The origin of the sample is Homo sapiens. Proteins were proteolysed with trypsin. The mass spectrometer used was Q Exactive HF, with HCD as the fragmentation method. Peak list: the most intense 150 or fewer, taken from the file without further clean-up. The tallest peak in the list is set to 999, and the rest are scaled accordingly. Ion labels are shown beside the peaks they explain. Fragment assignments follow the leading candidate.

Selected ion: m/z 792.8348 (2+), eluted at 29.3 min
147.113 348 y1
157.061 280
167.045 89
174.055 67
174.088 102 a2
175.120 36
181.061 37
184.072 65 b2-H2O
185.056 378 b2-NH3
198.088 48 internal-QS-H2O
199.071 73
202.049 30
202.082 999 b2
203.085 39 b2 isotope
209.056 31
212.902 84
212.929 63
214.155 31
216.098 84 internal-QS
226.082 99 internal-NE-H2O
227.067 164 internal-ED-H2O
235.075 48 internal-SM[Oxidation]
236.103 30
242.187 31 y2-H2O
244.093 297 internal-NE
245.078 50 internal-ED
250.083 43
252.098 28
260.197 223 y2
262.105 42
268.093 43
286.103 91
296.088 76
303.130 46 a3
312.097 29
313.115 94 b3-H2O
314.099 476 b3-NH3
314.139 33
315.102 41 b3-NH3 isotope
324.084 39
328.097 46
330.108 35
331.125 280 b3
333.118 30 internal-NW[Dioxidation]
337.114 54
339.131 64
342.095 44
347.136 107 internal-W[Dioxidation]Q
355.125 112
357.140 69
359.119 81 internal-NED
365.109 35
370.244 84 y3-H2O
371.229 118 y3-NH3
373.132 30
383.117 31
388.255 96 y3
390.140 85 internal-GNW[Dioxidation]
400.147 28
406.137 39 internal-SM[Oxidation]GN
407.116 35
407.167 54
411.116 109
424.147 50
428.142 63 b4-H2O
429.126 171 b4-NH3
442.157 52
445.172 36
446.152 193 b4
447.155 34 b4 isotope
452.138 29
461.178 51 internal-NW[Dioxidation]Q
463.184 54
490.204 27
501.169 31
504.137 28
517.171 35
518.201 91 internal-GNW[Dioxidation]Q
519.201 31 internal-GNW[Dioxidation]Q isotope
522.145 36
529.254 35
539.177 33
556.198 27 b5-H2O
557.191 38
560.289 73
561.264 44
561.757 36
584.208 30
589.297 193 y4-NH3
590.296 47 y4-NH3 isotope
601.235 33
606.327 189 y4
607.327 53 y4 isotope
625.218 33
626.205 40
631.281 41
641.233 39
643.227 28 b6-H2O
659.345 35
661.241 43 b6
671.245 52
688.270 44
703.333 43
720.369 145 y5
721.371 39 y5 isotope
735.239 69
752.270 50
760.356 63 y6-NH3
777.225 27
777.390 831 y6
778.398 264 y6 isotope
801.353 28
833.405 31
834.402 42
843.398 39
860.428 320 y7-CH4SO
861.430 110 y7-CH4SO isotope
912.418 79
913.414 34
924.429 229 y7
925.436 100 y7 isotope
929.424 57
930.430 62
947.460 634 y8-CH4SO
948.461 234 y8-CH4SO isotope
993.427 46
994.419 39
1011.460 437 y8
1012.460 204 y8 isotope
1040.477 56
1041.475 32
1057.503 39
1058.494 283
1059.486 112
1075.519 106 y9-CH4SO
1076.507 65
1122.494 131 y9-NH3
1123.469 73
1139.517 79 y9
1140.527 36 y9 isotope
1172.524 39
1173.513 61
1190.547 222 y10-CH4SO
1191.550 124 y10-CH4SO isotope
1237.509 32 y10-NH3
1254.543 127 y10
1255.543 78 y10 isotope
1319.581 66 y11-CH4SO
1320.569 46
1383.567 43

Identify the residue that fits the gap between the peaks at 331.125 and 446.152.
That is a gap of 115.027, so it matches aspartate (D) (residue mass 115.027).

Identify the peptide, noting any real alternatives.
SNEDQSM[Oxidation]GNW[Dioxidation]QIK
Probability correct: 90%
Alternative assignments: none close